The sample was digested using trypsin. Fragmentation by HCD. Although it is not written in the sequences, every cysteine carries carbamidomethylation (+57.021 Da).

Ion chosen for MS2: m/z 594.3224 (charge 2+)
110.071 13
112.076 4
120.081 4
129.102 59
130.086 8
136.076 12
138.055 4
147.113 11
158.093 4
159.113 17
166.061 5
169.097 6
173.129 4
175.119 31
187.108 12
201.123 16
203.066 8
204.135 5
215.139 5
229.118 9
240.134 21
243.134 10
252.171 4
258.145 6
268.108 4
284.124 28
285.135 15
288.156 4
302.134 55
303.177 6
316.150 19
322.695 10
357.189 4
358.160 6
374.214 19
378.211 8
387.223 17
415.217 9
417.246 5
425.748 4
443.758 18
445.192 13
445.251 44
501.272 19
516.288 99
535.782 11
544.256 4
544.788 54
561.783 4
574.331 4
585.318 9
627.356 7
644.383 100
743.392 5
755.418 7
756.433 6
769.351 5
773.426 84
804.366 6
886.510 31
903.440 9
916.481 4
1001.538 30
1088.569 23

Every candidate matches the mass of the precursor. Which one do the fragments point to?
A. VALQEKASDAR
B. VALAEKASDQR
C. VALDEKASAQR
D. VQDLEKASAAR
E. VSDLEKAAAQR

Option E.

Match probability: 99%
Explained peaks:
158.09  y1-NH3
159.11  a2
169.10  b2-H2O
175.12  y1
187.11  b2
201.12  int(DL-CO)
203.07  int(SD)
215.14  int(LE-CO)
229.12  int(DL)
240.13  int(EK-H2O)
243.13  int(LE)
258.15  int(EK)
284.12  b3-H2O
302.13  b3
303.18  y2
316.15  int(SDL)
322.70  y6(2+)
357.19  y3-NH3
358.16  int(DLE)
374.21  y3
378.21  y7-H2O(2+)
387.22  a4
415.22  b4
443.76  y8(2+)
445.19  int(SDLE)
445.25  y4
501.27  y9(2+)
516.29  y5
535.78  y10-H2O(2+)
544.26  b5
544.79  y10(2+)
585.32  parent-H2O(2+)
627.36  y6-NH3
644.38  y6
743.39  b7
755.42  y7-H2O
773.43  y7
886.51  y8
1001.54  y9
1088.57  y10